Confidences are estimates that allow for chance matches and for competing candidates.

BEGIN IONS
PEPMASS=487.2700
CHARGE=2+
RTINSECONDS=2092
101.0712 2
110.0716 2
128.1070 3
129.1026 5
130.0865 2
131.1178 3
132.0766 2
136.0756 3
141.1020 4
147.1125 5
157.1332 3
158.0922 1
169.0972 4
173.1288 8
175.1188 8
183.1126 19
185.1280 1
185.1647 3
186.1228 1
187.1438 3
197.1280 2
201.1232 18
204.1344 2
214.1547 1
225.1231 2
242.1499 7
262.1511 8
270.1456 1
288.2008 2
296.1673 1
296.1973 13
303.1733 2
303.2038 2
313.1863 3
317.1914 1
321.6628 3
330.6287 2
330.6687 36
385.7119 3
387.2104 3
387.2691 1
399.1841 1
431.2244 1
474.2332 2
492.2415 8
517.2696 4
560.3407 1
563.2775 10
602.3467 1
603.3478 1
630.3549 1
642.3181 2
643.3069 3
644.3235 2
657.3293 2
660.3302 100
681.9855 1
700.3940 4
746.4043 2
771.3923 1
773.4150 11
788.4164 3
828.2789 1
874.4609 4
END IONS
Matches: {"VTIPATESR": "very high"}
PTMs: none | Formula: C41H72N12O15 | Theoretical neutral mass: 972.5240 Da | Error: +1.5 ppm | Backbone bonds with an ion: 7 of 8 | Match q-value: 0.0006 | Organism: Marchantia polymorpha | Measured neutral mass: 972.525 Da | Order taken from the database: T6-E7
Ions assigned: 141.1020 = internal PA-28, 158.0922 = y1-17, 169.0972 = internal PA, 173.1288 = a2, 175.1188 = y1, 183.1126 = b2-18, 201.1232 = b2, 262.1511 = y2, 270.1456 = internal PAT, 296.1973 = b3-18, 321.6628 = y6-18^2, 330.6687 = y6^2, 387.2104 = y7^2, 399.1841 = internal PATE, 474.2332 = y4-18, 492.2415 = y4, 563.2775 = y5, 642.3181 = y6-18, 643.3069 = y6-17, 660.3302 = y6, 773.4150 = y7, 874.4609 = y8

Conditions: organism=Marchantia polymorpha. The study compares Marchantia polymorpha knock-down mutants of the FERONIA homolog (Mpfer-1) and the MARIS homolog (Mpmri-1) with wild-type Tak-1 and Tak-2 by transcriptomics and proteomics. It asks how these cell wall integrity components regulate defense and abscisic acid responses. Sample details: run type: fraction series; material: thallus with rhizoids; pooled conditions: Tak-1, Tak-2, Mpfer-1, Mpmri-1; extract: strong cation exchange fractionation; fraction: SCX fraction 5. Digestion enzyme: trypsin. The mass spectrometer used was Q Exactive Plus, with HCD as the fragmentation method.